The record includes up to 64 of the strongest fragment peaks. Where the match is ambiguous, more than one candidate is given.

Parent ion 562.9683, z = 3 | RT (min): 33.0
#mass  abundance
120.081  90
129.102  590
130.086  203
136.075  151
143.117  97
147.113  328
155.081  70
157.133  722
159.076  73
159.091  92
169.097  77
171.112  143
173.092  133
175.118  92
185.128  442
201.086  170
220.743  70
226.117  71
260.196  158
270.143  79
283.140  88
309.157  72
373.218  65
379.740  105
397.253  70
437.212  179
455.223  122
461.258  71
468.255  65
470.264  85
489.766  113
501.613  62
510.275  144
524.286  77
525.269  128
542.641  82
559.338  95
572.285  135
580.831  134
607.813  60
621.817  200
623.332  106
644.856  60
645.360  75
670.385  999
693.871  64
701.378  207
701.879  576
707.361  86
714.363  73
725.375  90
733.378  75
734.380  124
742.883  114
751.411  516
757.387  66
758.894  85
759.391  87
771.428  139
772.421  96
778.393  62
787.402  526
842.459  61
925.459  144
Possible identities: {"LGDGVDKDEAKAEVLK": 0.99}
Molecular formula: C72H123N19O27; Calculated monoisotopic mass: 1685.8836 Da; Precursor mass error: -0.3 ppm; Matched intensity: 29%; Backbone bonds with an ion: 8 of 15; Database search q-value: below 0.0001; From protein: Cytochrome c oxidase assembly factor 7 (COA7, Q96BR5); Protein positions: 196-211; Organism: Homo sapiens; Neutral mass: 1685.883 Da
Matched peaks: 129.102 = y1-H2O, 130.086 = y1-NH3, 143.117 = a2, 147.113 = y1, 171.112 = b2, 260.196 = y2, 379.740 = y7 2+, 525.269 = y15 3+, 559.338 = y5, 623.332 = y11 2+, 701.378 = y13 2+, 714.363 = b14 2+, 758.894 = y14 2+, 759.391 = y14 2+ 13C, 778.393 = y15-H2O 2+, 787.402 = y15 2+

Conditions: The material is from Homo sapiens. The study asks which proteins interact with the previously uncharacterised protein CYYR1. HEK293 cells were transfected with GFP-CYYR1 or GFP alone, and lysates were purified on GFP-Trap resin and compared by label-free quantitative proteomics, with five biological replicates per condition. Recorded for this sample: strain: HEK293; material: cell lysate; extract: GFP-Trap affinity pull-down. Proteolytic enzyme: trypsin. Instrument: Q Exactive HF-X; fragmentation: HCD.